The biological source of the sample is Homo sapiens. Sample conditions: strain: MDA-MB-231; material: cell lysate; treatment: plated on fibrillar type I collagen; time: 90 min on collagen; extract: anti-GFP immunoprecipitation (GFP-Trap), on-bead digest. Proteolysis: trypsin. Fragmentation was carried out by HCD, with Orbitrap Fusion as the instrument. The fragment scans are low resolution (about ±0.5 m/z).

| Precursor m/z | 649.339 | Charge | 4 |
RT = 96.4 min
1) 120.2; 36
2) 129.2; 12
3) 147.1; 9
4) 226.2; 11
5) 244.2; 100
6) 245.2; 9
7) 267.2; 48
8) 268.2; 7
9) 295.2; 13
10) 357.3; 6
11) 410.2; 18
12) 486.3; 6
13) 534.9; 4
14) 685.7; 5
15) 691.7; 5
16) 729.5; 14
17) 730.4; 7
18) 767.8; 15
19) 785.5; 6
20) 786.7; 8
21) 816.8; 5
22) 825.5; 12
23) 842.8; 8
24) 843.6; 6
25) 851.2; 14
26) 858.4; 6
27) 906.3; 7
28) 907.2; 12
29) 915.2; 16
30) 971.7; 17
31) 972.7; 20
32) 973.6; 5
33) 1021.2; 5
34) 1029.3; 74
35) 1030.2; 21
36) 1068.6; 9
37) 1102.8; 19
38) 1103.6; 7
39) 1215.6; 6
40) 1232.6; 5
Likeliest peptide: FFDLQMQLLDKFPIEGGQKDPK - near certain, 99%
Modified residues: none | Elemental formula: C120H184N28O34S | Calculated monoisotopic mass: 2593.3250 Da | From protein: SH3 and PX domain-containing protein 2A (SH3PXD2A, Q5TCZ1) | Residues the ladder does not order: Q7-L8, L9-F12, G16-D20
Peak labels:
244.2  y2
267.2  a2
120.2  imm(F)
972.7  y17++
410.2  b3
971.7  y9
767.8  y20+++
729.5  y7
295.2  b2
129.2  y1-H2O
907.2  y16++
226.2  y2-H2O
1068.6  y10
147.1  y1
786.7  y14++
486.3  y9++
858.4  y8
691.7  y18+++
534.9  y10++